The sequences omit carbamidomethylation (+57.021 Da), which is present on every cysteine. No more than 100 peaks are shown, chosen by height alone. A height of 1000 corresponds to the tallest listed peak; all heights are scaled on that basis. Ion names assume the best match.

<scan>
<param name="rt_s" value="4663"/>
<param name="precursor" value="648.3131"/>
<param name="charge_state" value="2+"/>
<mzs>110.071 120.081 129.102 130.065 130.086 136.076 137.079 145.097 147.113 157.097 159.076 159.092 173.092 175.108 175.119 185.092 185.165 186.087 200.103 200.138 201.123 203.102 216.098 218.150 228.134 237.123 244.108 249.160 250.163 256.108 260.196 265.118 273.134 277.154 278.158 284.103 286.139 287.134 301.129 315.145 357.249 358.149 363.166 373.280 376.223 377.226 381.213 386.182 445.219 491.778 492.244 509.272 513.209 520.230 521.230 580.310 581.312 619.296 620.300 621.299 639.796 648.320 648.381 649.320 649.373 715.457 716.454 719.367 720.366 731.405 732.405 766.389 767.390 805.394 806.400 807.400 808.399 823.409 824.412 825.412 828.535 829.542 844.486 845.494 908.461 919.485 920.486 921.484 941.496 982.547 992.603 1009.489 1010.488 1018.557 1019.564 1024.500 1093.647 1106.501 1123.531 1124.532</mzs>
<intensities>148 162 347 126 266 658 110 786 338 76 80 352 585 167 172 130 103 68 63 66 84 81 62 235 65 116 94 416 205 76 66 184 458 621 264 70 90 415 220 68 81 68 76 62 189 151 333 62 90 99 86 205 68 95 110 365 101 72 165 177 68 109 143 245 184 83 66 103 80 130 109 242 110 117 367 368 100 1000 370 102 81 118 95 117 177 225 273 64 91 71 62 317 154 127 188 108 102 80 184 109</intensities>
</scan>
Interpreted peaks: 147.113 y1 | 218.150 y2 | 381.213 y3 | 509.272 y4 | 580.310 y5 | 766.389 y6 | 823.409 y7 | 1009.489 y8 | 1123.531 y9 | 173.092 b2 | 287.134 b3 | 129.102 y1-H2O | 130.086 y1-NH3 | 200.138 y2-H2O | 201.123 y2-NH3 | 492.244 y4-NH3 | 1106.501 y9-NH3 | 513.209 b5-NH3 | 145.097 a2 | 639.796 precursor-NH3++ | 186.087 internal-AN | 200.103 internal-AQ | 244.108 internal-WG | 273.134 internal-NW-CO | 301.129 internal-NW | 315.145 internal-GWA | 358.149 internal-NWG | 363.166 internal-AQY | 386.182 internal-WAQ | 136.076 imm(Y) | 159.092 imm(W) | 137.079 imm(Y) 13C | 581.312 y5 13C | 767.390 y6 13C | 824.412 y7 13C | 825.412 y7 13C2 | 1010.488 y8 13C | 1124.532 y9 13C
Candidate: TANWGWAQYAK
P(correct): 99%
Runners-up: none in contention
Modified residues: none; Molecular formula: C61H82N16O16; Share of listed intensity explained: 51%; Cleavages seen: 9 of 10; Protein match: TRAF-like (A0A0F7STK1); Organism: Phaffia rhodozyma; Precursor neutral mass: 1294.612 Da; Order taken from the database: T1-A2

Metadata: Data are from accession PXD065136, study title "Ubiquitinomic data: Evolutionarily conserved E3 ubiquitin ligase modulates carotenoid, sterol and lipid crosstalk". Organism(s): Phaffia rhodozyma. The sample: strain: CBS 6938; genotype: wild type; material: cells; time: 12 h culture; extract: K-ε-GG ubiquitin remnant peptide enrichment. Protein digestion was performed with trypsin. Measured on Q Exactive HF-X (HCD).